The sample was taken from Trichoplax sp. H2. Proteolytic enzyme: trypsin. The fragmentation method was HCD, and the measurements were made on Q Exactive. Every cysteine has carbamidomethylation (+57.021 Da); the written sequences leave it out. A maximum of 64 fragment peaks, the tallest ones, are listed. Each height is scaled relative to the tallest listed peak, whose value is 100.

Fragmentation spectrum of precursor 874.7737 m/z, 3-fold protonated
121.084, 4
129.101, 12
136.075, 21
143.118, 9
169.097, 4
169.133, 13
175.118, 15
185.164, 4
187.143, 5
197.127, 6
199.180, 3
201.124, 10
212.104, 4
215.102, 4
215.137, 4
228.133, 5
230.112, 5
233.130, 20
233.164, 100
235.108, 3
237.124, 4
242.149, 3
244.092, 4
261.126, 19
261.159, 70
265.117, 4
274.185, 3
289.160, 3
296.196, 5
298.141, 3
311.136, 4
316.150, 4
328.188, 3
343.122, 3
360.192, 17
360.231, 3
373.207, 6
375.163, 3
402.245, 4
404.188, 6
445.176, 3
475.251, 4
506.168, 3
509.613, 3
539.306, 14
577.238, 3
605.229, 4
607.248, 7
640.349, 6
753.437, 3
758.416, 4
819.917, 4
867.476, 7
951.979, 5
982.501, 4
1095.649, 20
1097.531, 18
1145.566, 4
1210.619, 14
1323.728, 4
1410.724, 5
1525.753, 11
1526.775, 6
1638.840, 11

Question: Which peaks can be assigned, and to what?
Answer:
* 175.118 = y1 +R
* 274.185 = y2 +V
* 402.245 = y3 +Q
* 539.306 = y4 +H
* 640.349 = y5 +T
* 753.437 = y6 +L
* 867.476 = y7 +N
* 982.501 = y8 +D
* 1210.619 = y10 +ID
* 1410.724 = y12 +SL
* 1638.840 = y14 +LD
* 819.917 = y14²⁺
* 951.979 = y16²⁺ +TY
* 261.159 = b2 +FL
* 360.231 = b3 +V
* 475.251 = b4 +D
* 1097.531 = b10
* 1525.753 = b14
* 233.164 = a2
* 187.143 = int LT-CO
* 197.127 = int LT-H2O
* 201.124 = int SL
* 215.102 = int VD
* 215.137 = int LT
* 228.133 = int NL
* 237.124 = int TY-CO
* 265.117 = int TY
* 316.150 = int LDS
* 328.188 = int LVD
* 136.075 = Y immonium

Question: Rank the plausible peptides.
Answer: FLVDSSATYLDSLIDDNLTHQVR
Reliability: 99%
Runners-up: none found

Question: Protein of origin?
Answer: G protein-coupled receptor kinase (TRIADDRAFT_28308, B3S3B4, Trichoplax adhaerens), residues 109 to 131.

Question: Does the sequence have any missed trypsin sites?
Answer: No missed sites.

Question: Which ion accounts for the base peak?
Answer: m/z 233.164 = a2; the first 2 residues (FL), charge 1+, minus CO.